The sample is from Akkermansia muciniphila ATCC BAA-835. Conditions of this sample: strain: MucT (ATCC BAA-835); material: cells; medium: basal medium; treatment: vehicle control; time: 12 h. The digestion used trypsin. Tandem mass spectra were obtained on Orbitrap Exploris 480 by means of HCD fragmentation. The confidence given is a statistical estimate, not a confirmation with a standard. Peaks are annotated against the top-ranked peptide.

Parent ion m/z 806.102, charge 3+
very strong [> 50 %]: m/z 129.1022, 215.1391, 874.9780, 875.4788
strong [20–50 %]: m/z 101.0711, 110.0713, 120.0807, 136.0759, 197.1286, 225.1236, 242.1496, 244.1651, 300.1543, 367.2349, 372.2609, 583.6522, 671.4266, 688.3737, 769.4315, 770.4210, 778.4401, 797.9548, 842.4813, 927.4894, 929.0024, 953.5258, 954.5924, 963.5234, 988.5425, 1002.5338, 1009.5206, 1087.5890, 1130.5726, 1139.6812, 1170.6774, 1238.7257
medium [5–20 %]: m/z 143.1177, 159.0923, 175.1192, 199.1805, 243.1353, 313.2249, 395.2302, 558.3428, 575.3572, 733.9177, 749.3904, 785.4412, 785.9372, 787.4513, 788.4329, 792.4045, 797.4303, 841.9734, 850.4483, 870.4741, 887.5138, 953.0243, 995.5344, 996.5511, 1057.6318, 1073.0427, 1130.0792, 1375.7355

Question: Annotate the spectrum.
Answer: 244.1651 y2, 372.2609 y3, 558.3428 y4, 671.4266 y5, 1139.6812 y10, 785.4412 y14^2+, 841.9734 y15^2+, 929.0024 y16^2+, 1002.5338 y17^2+, 1087.5890 y19^2+, 243.1353 b2, 300.1543 b3, 129.1022 y1-H2O, 225.1236 b2-H2O, 395.2302 b4-H2O, 215.1391 a2, 101.0711 immonium Q, 120.0807 immonium F, 159.0923 immonium W, 785.9372 y14^2+ isotope, 842.4813 y15^2+ isotope

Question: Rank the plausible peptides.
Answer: ELGLFC[+71.0371]IDESVGQGLILWKPK
Confidence in the match: strong, 90%

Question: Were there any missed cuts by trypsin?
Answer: No missed cleavages.

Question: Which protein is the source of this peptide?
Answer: Threonine--tRNA ligase (thrS, B2UMJ4), residues 210 to 230.